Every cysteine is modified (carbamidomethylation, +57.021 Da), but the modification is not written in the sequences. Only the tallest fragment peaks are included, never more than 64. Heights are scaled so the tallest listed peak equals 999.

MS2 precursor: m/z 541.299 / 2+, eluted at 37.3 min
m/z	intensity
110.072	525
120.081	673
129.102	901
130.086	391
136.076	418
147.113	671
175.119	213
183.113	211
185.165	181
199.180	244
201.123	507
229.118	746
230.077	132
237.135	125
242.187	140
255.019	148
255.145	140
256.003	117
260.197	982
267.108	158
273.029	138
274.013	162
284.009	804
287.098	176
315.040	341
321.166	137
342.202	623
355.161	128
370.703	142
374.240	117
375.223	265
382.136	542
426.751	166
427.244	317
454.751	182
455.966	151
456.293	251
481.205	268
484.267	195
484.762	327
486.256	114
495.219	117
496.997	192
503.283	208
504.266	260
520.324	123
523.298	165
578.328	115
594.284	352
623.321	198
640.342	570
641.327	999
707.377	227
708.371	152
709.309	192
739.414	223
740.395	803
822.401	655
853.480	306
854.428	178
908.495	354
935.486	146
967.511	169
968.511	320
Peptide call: LDIVHEN[Deamidated]LK
Estimated confidence: almost certain, 99%
PTMs: deamidation on N7; Chemical formula: C48H80N12O16; Backbone bonds with an ion: 8 of 8; Species: Homo sapiens; Neutral mass: 1080.583 Da; Residues whose order the peaks leave open: none
Fragment assignments:
mz,ion
110.072,immonium H
129.102,y1-18
130.086,y1-17
147.113,y1
201.123,a2
229.118,b2
237.135,int VH
242.187,y2-18
260.197,y2
267.108,int HE
321.166,y5^2+
342.202,b3
370.703,y6^2+
375.223,y3
382.136,int HEN[Deamidated]
427.244,y7^2+
481.205,int VHEN[Deamidated]
484.762,y8^2+
486.256,y4-18
495.219,int HEN[Deamidated]L
504.266,y4
578.328,b5
623.321,y5-18
641.327,y5
707.377,b6
740.395,y6
822.401,b7
853.480,y7
935.486,b8
968.511,y8

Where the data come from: Sample from Homo sapiens. The digesting enzyme was trypsin. Dissociation method: HCD.